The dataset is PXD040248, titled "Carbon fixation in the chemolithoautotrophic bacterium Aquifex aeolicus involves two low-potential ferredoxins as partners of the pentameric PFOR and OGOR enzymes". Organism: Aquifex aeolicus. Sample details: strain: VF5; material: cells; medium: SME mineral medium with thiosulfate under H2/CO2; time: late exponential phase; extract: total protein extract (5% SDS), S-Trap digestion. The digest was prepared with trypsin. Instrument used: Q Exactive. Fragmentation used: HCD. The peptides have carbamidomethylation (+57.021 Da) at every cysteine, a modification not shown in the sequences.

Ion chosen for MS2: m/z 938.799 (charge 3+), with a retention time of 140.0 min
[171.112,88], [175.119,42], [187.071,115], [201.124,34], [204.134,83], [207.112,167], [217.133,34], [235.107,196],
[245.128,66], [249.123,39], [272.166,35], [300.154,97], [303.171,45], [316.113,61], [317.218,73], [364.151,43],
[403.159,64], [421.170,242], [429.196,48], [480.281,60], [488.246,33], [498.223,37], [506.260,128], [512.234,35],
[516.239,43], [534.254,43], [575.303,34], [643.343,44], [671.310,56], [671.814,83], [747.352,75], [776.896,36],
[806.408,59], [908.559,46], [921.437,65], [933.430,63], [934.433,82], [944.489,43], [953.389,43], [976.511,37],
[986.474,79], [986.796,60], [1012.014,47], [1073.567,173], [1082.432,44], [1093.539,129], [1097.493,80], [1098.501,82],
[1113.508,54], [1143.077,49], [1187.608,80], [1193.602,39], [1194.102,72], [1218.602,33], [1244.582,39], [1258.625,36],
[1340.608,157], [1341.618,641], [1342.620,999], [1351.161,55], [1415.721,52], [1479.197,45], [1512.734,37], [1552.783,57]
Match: IGEETVYELDLHDINPGLYYYIGK (99%)
PTMs: none; Molecular formula: C131H192N28O41; Monoisotopic mass: 2813.3800 Da; Explained intensity: 28%; Bonds covered: 17 of 23; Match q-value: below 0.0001; From protein: Ribonuclease Y (rny, O67622); Location: 340-363; Order taken from the database: E8-L11, D13-I14, G17-L18, G23-K24
Peak assignments: 1073.567 = y(9), 1093.539 = y(18)^2, 187.071 = int(GE), 300.154 = b(3), 171.112 = b(2), 204.134 = y(2), 1187.608 = y(10), 317.218 = y(3), 1194.102 = y(20)^2 M+1, 316.113 = int(GEE), 480.281 = y(4), 806.408 = y(6), 1552.783 = y(13), 1351.161 = y(23)^2, 1415.721 = y(12), 1143.077 = y(19)^2, 429.196 = b(4), 1012.014 = y(17)^2, 643.343 = y(5), 1193.602 = y(20)^2, 976.511 = y(8), 776.896 = y(13)^2, 512.234 = b(5)-H2O, 201.124 = int(TV)
Apparently also in the isolation window: SFEGIPFYWGDADELK/2 at m/z 937.43, with 235.107 = b(2), 364.151 = b(3), 421.170 = b(4), 534.254 = b(5), 575.303 = y(5), 747.352 = y(7), 933.430 = y(8), 1340.608 = y(11)